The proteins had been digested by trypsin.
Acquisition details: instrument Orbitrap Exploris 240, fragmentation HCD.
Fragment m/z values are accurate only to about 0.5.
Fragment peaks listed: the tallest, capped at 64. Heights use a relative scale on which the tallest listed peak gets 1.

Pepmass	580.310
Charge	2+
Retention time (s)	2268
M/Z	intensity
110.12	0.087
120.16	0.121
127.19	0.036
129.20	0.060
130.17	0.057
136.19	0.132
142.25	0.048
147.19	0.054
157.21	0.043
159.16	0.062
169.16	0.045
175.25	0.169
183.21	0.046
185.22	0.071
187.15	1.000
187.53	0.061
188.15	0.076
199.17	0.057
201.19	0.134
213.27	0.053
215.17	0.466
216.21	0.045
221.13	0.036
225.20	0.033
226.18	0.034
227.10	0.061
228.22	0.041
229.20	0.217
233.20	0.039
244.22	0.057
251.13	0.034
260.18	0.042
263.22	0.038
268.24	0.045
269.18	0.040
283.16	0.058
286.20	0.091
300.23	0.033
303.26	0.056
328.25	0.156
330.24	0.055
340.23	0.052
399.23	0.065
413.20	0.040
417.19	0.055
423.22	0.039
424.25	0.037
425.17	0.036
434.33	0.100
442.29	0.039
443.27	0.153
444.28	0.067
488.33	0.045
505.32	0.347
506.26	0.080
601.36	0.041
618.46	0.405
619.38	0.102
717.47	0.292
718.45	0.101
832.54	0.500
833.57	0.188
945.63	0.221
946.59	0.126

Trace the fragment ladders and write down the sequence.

Precursor at m/z 580.310 and 2+, hence neutral mass 1158.605 Da.

Starting from water plus a proton (19.018), the y series reads from the C-terminus:
y1 175.25: +156.23 = R
y2 303.26: +128.01 = K/Q
y3 434.33: +131.07 = M
y4 505.32: +70.99 = A
y5 618.46: +113.14 = L/I
y6 717.47: +99.01 = V
y7 832.54: +115.07 = D
y8 945.63: +113.09 = L/I
From the last y ion up to MH+: 213.98 = tentatively D + V, or L/I + T, order unknown

b series, read from the N-terminus, beginning at a proton (1.007):
b2 215.17: +214.16 = tentatively D + V, or L/I + T, order unknown
b3 328.25: +113.08 = L/I
b4 443.27: +115.02 = D

The steps fix [214.16]LDVLAM(K/Q)R, where a mass stands for residues that they leave open. Mass does not tell L from I, so L stands for either.

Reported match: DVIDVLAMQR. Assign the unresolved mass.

DV accounts for the 214.16 gap (calc. 214.095).
Peptide mass: 1158.607 Da (calculated).

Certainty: very high
Peaks accounted for:
157.21	y1-H2O
175.25	y1
187.15	a2
215.17	b2
286.20	y2-NH3
300.23	a3
303.26	y2
328.25	b3
434.33	y3
443.27	b4
488.33	y4-NH3
505.32	y4
506.26	y4 13C
601.36	y5-NH3
618.46	y5
619.38	y5 13C
717.47	y6
718.45	y6 13C
832.54	y7
833.57	y7 13C
945.63	y8
946.59	y8 13C